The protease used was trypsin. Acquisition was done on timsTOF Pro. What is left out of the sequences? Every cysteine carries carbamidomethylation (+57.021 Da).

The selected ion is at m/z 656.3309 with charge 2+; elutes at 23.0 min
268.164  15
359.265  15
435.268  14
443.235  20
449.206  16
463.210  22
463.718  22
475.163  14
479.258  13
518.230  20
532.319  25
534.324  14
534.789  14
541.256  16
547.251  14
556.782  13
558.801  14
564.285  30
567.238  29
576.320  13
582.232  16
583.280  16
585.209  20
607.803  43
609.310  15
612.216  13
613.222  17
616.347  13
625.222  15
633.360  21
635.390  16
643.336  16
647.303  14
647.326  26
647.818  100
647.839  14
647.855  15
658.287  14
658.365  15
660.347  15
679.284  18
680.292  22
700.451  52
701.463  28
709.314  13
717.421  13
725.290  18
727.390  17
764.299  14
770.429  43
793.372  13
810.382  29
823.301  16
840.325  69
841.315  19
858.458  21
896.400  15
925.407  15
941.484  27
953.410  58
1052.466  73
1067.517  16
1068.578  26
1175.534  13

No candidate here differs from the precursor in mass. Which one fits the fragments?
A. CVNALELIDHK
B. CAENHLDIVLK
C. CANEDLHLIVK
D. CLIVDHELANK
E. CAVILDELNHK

B: CAENHLDIVLK.

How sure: 85%
Ions assigned:
- 647.818: prec-NH3 2+
- 1052.466: b9
- 840.325: b7
- 953.410: b8
- 700.451: y6
- 647.326: prec-H2O 2+
- 518.230: b9-NH3 2+
- 725.290: b6
- 823.301: b7-NH3
- 583.280: b10 2+
- 359.265: y3
- 925.407: a8
- 475.163: b4
- 479.258: int. HLDI
- 576.320: y10 2+
- 612.216: b5